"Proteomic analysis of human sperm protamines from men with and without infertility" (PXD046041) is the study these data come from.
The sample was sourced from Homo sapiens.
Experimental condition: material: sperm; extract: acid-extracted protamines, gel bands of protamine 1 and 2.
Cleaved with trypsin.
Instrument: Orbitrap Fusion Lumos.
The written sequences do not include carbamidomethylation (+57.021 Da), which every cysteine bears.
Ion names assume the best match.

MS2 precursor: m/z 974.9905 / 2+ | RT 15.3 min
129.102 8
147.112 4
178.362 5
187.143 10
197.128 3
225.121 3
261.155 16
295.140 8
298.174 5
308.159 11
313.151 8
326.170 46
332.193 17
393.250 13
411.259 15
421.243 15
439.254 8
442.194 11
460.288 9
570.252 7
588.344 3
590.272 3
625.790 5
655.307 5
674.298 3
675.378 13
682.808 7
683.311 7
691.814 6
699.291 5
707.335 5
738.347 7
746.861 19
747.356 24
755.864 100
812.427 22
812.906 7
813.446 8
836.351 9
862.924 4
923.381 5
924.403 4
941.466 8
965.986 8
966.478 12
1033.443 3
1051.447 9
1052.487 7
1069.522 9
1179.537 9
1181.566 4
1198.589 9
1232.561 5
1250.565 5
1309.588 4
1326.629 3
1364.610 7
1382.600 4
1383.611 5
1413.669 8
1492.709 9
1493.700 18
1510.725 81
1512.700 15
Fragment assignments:
y(1) 147.112
y(2) 261.155
y(3) 332.193
y(4) 460.288
y(5) 588.344
y(6) 675.378
y(7) 812.427
y(8) 941.466
y(9) 1069.522
y(10) 1198.589
y(11) 1326.629
y(12) 1413.669
y(12)^2+ 707.335
y(13) 1510.725
y(13)^2+ 755.864
y(15)^2+ 862.924
b(2) 225.121
b(3) 326.170
b(4) 439.254
y(1)-H2O 129.102
y(10)-NH3 1181.566
y(11)-NH3 1309.588
y(11)-NH3^2+ 655.307
y(13)-H2O 1492.709
y(13)-NH3 1493.700
y(13)-H2O^2+ 746.861
y(13)-NH3^2+ 747.356
b(3)-H2O 308.159
b(4)-H2O 421.243
a(2) 197.128
a(3) 298.174
a(4) 411.259
prec-H2O^2+ 965.986
prec-NH3^2+ 966.478
internal-PSQ-H2O 295.140
internal-PSQ 313.151
internal-PSQE 442.194
internal-PSQEQ 570.252
internal-PSQEQE 699.291
Assignment: [-17.0265]-QITIPSQEQEHSQKANK
Conf.: confident, 99%
Modified residues: cyclisation to pyroglutamate on the N-terminus; Chemical formula: C82H133N25O30; Mass error: +0.7 ppm; Matched intensity: 77%; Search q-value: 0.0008; From protein: Semenogelin-1 (SEMG1, P04279); Neutral mass: 1947.966 Da; Order not fixed by the main ion series: Q1-I2